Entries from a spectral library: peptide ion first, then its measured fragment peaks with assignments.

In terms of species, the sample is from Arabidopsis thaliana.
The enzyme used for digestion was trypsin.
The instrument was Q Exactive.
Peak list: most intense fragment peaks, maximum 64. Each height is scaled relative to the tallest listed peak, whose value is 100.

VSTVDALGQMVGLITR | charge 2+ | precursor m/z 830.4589
120.081	9	?
129.103	4	?
136.076	4	?
159.077	6	DA-CO internal
159.113	2	a2
169.097	3	b2-H2O
173.129	8	TV-CO internal
175.119	14	y1
183.149	1	?
187.072	12	DA internal
187.108	3	b2
201.123	7	TV internal
211.144	1	?
215.103	4	VD internal
226.118	1	?
252.134	13	?
270.144	29	b3-H2O
276.168	8	y2
286.141	8	VDA internal
298.139	1	TVD-H2O internal
300.155	4	DAL internal
316.114	1	?
316.151	5	TVD internal
367.161	1	?
385.174	3	?
389.252	7	y3
403.183	4	STVD internal
438.193	7	?
456.206	9	?
474.220	3	?
559.357	25	y5
560.367	3	?
569.286	3	?
658.427	15	y6
789.466	19	y7
790.479	7	?
917.523	13	y8
974.547	100	y9
1087.632	35	y10
1158.665	27	y11
1273.693	38	y12
1372.758	5	y13
1373.784	5	?
ID confidence: very strong, 99%

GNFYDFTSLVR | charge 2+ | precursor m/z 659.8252
91.055	3	?
101.071	3	?
102.056	2	?
103.055	2	?
110.072	14	?
120.081	100	immonium F
127.051	15	?
129.103	18	?
130.066	2	?
130.087	2	?
136.076	41	immonium Y
143.118	2	?
147.113	5	?
155.045	12	b2-NH3
158.092	2	y1-NH3
172.072	45	b2
173.129	4	SL-CO internal
175.119	28	y1
187.144	3	?
199.181	4	?
201.124	5	SL internal
215.139	1	?
228.134	2	?
244.167	2	?
257.161	5	y2-NH3
274.118	19	?
274.186	2	y2
283.144	12	FY-CO internal
302.115	2	b3-NH3
311.136	4	FY internal
319.140	9	b3
387.272	2	y3
437.181	7	?
474.303	8	y4
575.351	15	y5
722.419	32	y6
837.447	45	y7
1000.506	27	y8
1147.570	5	y9
ID confidence: very strong, 99%